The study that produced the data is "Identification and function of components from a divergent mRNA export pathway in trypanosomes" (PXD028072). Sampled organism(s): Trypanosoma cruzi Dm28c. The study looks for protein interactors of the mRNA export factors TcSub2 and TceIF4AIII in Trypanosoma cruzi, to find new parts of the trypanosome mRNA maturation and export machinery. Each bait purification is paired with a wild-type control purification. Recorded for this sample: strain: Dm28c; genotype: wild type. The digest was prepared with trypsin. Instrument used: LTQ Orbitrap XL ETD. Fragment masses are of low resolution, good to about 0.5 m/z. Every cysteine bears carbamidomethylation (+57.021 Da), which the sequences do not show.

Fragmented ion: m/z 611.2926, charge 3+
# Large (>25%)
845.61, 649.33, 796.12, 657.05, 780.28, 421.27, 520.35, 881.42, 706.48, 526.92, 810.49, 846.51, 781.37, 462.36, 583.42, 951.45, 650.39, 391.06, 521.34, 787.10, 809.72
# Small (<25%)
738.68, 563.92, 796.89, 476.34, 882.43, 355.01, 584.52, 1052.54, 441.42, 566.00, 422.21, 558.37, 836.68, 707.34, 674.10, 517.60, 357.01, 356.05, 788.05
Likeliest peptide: AAVDEDHNVTMEVFVR
Confidence: 99%
Runners-up: none
Chemical formula: C78H122N22O27S | Theoretical neutral mass: 1830.8570 Da | Bonds covered: 9 of 15 | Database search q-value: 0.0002 | Protein: Retrotransposon hot spot (RHS) protein (TCDM_12050, V5AYV3) | Species: Trypanosoma cruzi
Peak assignments:
421.27	y3
520.35	y4
649.33	y5
780.28	y6
391.06	y6++
881.42	y7
441.42	y7++
674.10	y11++
738.68	y12++
796.12	y13++
845.61	y14++
357.01	b4
951.45	b9
476.34	b9++
1052.54	b10
526.92	b10++
657.05	b12++
706.48	b13++
787.10	y13-H2O++
583.42	b11-H2O++ or b6-H2O
422.21	y3 isotope
521.34	y4 isotope
650.39	y5 isotope
781.37	y6 isotope
882.43	y7 isotope